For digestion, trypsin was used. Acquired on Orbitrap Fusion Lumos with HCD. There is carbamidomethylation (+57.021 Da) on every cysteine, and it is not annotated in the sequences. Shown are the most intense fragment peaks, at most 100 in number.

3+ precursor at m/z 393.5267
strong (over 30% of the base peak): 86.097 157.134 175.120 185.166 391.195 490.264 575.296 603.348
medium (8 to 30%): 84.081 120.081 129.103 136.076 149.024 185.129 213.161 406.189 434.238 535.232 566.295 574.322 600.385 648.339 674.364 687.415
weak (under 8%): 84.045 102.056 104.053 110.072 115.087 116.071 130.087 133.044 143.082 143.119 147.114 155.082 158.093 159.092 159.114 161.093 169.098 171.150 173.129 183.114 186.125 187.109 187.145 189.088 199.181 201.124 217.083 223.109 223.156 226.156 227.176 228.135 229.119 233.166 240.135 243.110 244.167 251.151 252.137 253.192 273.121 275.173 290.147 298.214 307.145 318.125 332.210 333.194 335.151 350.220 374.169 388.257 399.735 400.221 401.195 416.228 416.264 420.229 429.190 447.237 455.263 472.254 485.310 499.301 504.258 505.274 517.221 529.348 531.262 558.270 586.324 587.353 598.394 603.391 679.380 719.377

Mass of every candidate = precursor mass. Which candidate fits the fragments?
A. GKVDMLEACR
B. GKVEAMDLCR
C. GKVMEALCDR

Selected: A, GKVDMLEACR.

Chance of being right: 99%
Peaks accounted for: 84.045 [E-H2O immonium] | 84.081 [K-NH3 immonium] | 86.097 [L/I immonium] | 102.056 [E immonium] | 104.053 [M immonium] | 133.044 [C(cam) immonium] | 158.093 [y(1)-NH3+] | 169.098 [b(2)-NH3+] | 175.120 [y(1)+] | 186.125 [b(2)+] | 318.125 [y(2)-NH3+] | 335.151 [y(2)+] | 400.221 [b(4)+] | 406.189 [y(3)+] | 517.221 [y(4)-H2O+] | 531.262 [b(5)+] | 535.232 [y(4)+]